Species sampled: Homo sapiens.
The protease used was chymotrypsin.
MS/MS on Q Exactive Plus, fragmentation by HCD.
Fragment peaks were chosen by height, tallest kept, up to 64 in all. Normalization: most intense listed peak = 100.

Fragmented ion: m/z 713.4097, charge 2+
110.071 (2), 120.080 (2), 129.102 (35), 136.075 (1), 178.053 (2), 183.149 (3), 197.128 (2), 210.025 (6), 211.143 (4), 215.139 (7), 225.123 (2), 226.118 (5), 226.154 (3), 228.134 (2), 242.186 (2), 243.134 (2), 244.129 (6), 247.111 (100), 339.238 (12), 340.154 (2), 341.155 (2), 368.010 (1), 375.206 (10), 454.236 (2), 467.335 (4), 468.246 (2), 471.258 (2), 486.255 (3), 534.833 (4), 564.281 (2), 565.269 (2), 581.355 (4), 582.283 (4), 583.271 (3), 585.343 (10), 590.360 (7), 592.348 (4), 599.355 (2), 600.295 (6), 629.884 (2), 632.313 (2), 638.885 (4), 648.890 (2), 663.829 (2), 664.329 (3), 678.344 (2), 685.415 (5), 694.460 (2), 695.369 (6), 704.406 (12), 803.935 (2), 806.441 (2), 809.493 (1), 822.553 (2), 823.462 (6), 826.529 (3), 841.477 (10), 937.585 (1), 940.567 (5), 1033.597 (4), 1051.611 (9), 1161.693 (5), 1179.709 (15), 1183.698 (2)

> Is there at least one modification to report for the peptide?
No.

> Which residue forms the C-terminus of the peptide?
Methionine, M.

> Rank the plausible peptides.
ELDKNLKPIKPM
Est. probability: 0.99

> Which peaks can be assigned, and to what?
y2 (247.111), b10 (1179.709), internal LKP (339.238), prec-18^2+ (704.406), b7 (841.477), y3 (375.206), y5 (585.343), b9 (1051.611), b10^2+ (590.360), a2 (215.139), b6-18 (695.369), internal DK (244.129), b5 (600.295), b7-18 (823.462), y8 (940.567), b10-18 (1161.693), b10-18^2+ (581.355), b5-18 (582.283), b9-18 (1033.597), y9^2+ (534.833), internal PI (211.143), b11^2+ (638.885), y10^2+ (592.348), internal KPIK (467.335), internal PI-28 (183.149), b5-17 (583.271), internal KP (226.154), b4 (486.255), y7 (826.529), y10 (1183.698), y11^2+ (648.890), b11-18^2+ (629.884), b4-18 (468.246), y4-17 (471.258), b2 (243.134), internal LK (242.186), b2-18 (225.123), b3-18 (340.154), internal NL (228.134), y7-17 (809.493)

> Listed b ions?
b2, b4, b5, b7, b9, b10 and b11.

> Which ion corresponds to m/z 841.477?
The peak at m/z 841.477 is the ion b7, which here means the first 7 residues (ELDKNLK), charge 1+.